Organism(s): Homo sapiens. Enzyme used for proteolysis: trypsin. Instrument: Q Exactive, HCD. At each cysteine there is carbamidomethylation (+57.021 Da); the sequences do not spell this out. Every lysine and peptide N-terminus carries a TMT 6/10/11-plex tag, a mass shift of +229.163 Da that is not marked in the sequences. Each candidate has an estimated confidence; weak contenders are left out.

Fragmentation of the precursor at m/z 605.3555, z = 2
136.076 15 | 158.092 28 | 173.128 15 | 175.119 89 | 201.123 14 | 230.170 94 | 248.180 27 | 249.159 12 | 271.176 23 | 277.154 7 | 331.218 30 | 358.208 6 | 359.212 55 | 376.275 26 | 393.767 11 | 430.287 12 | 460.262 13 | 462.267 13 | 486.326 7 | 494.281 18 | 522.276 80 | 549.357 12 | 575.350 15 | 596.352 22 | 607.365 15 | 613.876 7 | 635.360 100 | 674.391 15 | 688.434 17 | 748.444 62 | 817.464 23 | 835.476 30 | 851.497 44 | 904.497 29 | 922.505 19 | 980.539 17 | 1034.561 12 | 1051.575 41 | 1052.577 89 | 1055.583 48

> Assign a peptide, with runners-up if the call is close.
EYILSSLR [confident]

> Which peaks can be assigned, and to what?
  136.08 Y immonium
  158.09 y1-17
  173.13 LS-28 internal
  175.12 y1
  201.12 LS internal
  230.17 intact tag
  249.16 YI-28 internal
  271.18 y2-17
  277.15 YI internal
  331.22 a1
  358.21 y3-17
  359.21 b1
  462.27 y4
  494.28 a2
  522.28 b2
  575.35 y5
  596.35 parent-18(2+)
  607.37 a3
  635.36 b3
  688.43 y6
  748.44 b4
  817.46 b5-18
  835.48 b5
  851.50 y7
  904.50 b6-18
  922.51 b6

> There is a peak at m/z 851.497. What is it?
Assignment for m/z 851.497: y7, i.e. the last 7 residues (YILSSLR), charge 1+.

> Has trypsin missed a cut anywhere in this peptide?
The peptide contains none.

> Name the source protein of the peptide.
Sialin (SLC17A5, Q9NRA2), residues 264 to 271.

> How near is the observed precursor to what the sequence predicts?
Theoretical m/z = 605.3557, thus error = -0.3 ppm.